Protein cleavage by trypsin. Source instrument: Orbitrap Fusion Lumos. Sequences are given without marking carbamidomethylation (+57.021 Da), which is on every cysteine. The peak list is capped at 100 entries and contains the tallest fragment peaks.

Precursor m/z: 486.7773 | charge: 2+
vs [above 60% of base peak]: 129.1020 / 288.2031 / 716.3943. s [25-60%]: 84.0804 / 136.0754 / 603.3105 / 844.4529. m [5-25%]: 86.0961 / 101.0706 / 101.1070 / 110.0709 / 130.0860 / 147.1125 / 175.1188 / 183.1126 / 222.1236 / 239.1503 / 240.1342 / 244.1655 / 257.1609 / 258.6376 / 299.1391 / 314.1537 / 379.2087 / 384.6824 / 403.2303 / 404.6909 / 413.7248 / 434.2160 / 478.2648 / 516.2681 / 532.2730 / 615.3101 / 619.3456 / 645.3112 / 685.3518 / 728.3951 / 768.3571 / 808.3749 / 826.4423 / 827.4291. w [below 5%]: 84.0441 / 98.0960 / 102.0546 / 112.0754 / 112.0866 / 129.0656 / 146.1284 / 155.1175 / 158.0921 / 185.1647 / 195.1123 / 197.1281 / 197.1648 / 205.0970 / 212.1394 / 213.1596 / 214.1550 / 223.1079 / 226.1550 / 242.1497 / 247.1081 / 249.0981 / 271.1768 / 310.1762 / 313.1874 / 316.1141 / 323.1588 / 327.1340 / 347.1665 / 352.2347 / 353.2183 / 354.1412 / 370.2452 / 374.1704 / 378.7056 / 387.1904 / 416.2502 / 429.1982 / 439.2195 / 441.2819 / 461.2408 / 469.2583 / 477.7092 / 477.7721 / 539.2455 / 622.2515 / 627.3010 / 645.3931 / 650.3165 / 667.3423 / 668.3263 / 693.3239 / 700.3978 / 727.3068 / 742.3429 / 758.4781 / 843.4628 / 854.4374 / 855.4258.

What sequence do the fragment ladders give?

The neutral mass is 971.540 Da for the 2+ precursor at m/z 486.7773.

y series | from C-terminus | start H2O + H+ (19.018):
y1 175.1188: +156.1010 = R
y2 288.2031: +113.0843 = L/I
y3 403.2303: +115.0272 = D
y4 532.2730: +129.0427 = E
y5 603.3105: +71.0375 = A
y6 716.3943: +113.0838 = L/I
y7 844.4529: +128.0586 = Q
The last y ion falls 128.09 short of MH+, which corresponds to K

b fragments, read from the N-terminus, starting with one proton (1.007):
b2 257.1609: +256.1536 = maybe K + Q; order not shown
b3 370.2452: +113.0843 = L/I
b4 441.2819: +71.0367 = A
b6 685.3518: +244.0699 = maybe D + E, or M(+15.99) + P; order not shown
Step from the last b ion to MH+ less water: 269.18 = maybe L/I + R; order not shown

We match the spectrum to KQLAEDLR, calculated mass 971.540 Da. Telling L from I takes more than these masses.

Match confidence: 99%
Peak labels:
| m/z | ion |
|---|---|
| 84.0441 | imm. E-H2O |
| 84.0804 | imm. K-NH3 |
| 86.0961 | imm. L/I |
| 101.0706 | imm. Q |
| 101.1070 | a1 |
| 102.0546 | imm. E |
| 112.0866 | imm. R-NH3 |
| 158.0921 | y1-NH3 |
| 175.1188 | y1 |
| 212.1394 | b4-H2O²⁺ |
| 214.1550 | int. QL-CO |
| 239.1503 | b2-H2O |
| 240.1342 | b2-NH3 |
| 242.1497 | int. QL |
| 257.1609 | b2 |
| 271.1768 | y2-NH3 |
| 288.2031 | y2 |
| 313.1874 | int. QLA |
| 316.1141 | int. AED |
| 352.2347 | b3-H2O |
| 353.2183 | b3-NH3 |
| 370.2452 | b3 |
| 403.2303 | y3 |
| 413.7248 | y7-H2O²⁺ |
| 429.1982 | int. LAED |
| 441.2819 | b4 |
| 477.7721 | p-H2O²⁺ |
| 478.2648 | p-NH3²⁺ |
| 532.2730 | y4 |
| 603.3105 | y5 |
| 667.3423 | b6-H2O |
| 668.3263 | b6-NH3 |
| 685.3518 | b6 |
| 716.3943 | y6 |
| 826.4423 | y7-H2O |
| 827.4291 | y7-NH3 |
| 844.4529 | y7 |
Another precursor seems to contribute: YYEHGFR/2 at m/z 486.22, with b2 327.1340, y3 379.2087, y4 516.2681, y5 645.3112, y6 808.3749